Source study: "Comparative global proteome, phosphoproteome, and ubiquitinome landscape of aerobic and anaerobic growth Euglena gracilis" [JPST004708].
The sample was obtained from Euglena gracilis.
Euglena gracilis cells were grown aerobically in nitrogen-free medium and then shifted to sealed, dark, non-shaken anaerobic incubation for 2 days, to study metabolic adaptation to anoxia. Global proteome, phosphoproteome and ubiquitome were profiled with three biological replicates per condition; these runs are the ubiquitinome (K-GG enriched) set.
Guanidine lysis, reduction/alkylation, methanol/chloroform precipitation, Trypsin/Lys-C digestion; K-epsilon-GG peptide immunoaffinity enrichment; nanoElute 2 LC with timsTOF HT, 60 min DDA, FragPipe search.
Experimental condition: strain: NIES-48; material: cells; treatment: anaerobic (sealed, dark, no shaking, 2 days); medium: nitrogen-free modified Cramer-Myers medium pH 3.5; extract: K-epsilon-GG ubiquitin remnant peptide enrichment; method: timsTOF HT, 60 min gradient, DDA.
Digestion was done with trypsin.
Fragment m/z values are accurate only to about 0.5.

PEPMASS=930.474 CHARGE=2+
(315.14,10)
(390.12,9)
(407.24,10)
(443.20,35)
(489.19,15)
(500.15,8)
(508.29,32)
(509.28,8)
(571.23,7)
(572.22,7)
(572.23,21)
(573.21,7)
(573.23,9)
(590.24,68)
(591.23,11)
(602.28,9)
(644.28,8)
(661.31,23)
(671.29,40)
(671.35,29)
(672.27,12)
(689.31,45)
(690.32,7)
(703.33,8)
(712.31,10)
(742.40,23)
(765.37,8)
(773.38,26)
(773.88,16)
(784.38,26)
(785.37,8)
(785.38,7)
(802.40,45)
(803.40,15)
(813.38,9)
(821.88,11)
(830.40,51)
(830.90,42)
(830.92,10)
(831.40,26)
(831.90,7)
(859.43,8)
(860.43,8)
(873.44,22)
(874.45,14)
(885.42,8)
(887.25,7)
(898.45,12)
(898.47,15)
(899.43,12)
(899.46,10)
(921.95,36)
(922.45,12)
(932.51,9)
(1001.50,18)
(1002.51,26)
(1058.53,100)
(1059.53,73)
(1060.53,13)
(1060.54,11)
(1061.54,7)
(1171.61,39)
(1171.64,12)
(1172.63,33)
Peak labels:
407.24,y3 +FLK
508.29,y4 +T
671.35,y5 +Y
742.40,y6 +A
873.44,y7 +M
1001.50,y9 +GA
1058.53,y10 +G
1171.61,y11 +I
773.38,y14++ +QM[+15.9949]V
830.40,y15++ +N
315.14,b3 +TVN
443.20,b4 +Q
590.24,b5 +M[+15.9949]
689.31,b6 +V
802.40,b7 +I
859.43,b8 +G
572.23,b5-H2O
784.38,b7-H2O
898.47,b9-H2O
661.31,a6
509.28,y4 isotope
591.23,b5 isotope
690.32,b6 isotope
803.40,b7 isotope
874.45,y7 isotope
1059.53,y10 isotope
Assignment: TVNQM[+15.9949]VIGGAMAYTFLK
Certainty: 99%
Competing matches: none
Mods: oxidation on M5
Monoisotopic mass: 1858.9321 Da
Cleavages seen: 12 of 16
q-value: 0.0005
From protein: Phosphoglycerate kinase (PGKS, Q66PT2)
Residues whose order the peaks leave open: T1-V2, G9-A10, F15-K17